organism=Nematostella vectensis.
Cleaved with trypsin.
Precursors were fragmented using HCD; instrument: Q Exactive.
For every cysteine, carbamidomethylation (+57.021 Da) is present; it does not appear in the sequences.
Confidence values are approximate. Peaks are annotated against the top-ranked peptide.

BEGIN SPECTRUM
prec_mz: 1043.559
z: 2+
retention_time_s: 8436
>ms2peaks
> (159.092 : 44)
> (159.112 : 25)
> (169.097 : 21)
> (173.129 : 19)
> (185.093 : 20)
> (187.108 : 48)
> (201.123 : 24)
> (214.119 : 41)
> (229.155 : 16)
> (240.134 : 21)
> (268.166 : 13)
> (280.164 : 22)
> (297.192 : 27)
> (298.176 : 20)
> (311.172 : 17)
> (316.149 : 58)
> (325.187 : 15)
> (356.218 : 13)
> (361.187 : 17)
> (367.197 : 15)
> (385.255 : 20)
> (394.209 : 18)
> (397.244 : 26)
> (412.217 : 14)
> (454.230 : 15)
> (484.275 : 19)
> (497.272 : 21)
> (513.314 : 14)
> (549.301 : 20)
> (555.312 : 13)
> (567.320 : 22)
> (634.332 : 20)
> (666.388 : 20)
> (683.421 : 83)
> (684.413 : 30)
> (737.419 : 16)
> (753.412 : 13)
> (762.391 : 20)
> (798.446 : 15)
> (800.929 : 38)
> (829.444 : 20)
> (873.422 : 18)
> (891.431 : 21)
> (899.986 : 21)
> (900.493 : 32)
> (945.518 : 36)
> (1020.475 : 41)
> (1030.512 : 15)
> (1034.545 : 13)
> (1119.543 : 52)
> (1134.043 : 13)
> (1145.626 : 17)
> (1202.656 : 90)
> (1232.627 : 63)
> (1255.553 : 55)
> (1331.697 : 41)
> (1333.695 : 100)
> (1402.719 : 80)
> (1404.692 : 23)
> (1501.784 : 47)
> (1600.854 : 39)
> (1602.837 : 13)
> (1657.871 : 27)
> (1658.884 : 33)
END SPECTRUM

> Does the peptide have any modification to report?
Negative.

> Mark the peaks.
y4 (497.272); y5 +H (634.332); y7 +GA (762.391); y8 +E (891.431); y9 +E (1020.475); y10 +V (1119.543); y11 +L (1232.627); y12 +V (1331.697); y17++ (899.986); b2 +SL (201.123); y8-H2O (873.422); b4-H2O (367.197); b5-H2O (454.230); b7-H2O (666.388); b8-H2O (737.419); a2 (173.129); int. LSP-H2O (280.164); int. LSP (298.176); int. PSLV (397.244); y17++ isotope (900.493)

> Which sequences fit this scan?
SLSPSLVAVLVEEGAHHLDL (0.99)

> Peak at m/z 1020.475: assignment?
m/z: 1020.475 | Ion: y9 | Description: the last 9 residues (EEGAHHLDL), charge 1+

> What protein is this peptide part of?
Lysosomal Pro-X carboxypeptidase (NEMVEDRAFT_v1g120931, A7SJW1), residues 385 to 404.